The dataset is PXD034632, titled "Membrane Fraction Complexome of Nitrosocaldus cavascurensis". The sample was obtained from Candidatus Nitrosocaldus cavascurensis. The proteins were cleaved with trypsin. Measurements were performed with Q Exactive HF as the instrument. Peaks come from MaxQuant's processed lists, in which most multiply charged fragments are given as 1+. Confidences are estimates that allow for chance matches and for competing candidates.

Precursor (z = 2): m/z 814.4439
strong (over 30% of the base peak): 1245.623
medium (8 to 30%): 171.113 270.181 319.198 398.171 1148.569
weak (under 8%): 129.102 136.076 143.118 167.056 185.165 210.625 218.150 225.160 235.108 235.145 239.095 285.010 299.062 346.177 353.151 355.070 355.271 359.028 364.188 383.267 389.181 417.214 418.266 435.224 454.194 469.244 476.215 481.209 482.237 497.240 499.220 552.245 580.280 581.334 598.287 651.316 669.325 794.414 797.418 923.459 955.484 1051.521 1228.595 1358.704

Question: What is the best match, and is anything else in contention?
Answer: AVVLPPQENVVYSGR 0.99

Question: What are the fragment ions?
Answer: 136.08: imm. Y, 143.12: a2, 171.11: b2, 270.18: b3, 355.27: a4, 383.27: b4, 482.24: y4, 794.41: y7, 923.46: y8, 1051.52: y9, 1148.57: y10, 1228.60: y11-NH3, 1245.62: y11, 1358.70: y12

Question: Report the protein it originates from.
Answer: YNCE-like beta-propeller domain-containing protein (NCAV_0415, A0A2K5APS5), residues 59 to 73.

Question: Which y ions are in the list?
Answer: y4, y7, y8, y9, y10, y11 and y12.

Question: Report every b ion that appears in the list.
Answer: b2, b3 and b4.